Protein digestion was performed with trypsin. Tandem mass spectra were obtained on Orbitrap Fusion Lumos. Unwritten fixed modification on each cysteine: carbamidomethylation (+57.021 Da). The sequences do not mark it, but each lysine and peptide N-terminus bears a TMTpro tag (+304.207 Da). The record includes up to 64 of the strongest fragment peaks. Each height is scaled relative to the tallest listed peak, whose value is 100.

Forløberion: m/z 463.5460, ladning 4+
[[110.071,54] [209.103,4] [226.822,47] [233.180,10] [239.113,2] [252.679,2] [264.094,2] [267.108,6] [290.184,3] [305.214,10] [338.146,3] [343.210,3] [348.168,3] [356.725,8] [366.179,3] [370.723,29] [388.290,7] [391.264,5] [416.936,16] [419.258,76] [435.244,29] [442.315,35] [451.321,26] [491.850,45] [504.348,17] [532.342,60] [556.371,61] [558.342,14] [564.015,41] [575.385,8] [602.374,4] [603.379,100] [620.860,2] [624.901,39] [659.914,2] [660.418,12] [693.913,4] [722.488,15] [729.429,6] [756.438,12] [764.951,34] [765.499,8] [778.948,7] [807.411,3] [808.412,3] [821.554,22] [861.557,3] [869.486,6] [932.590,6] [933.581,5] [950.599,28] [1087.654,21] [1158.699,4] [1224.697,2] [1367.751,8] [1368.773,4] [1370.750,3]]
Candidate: NIAHQ(deam)VKK (confidence 0.99)
Explained intensity: 65%
Bonds covered: 7 of 7
Observed mass: 1850.155 Da
Residues the ladder does not order: none
Ions assigned: {"603.379": "b3", "419.258": "b1", "556.371": "y4(2+)", "532.342": "b2", "110.071": "Imm-H", "491.850": "y3(2+)", "624.901": "y5(2+)", "442.315": "y2(2+)", "370.723": "b4(2+)", "435.244": "b5(2+)", "451.321": "y1", "504.348": "a2", "416.936": "y5(3+)", "660.418": "y6(2+)", "305.214": "tag ion", "575.385": "a3", "869.486": "b5", "267.108": "int. HQ(deam)", "391.264": "a1", "209.103": "int. AH", "338.146": "int. AHQ(deam)", "366.179": "int. HQ(deam)V", "239.113": "int. HQ(deam)-CO"}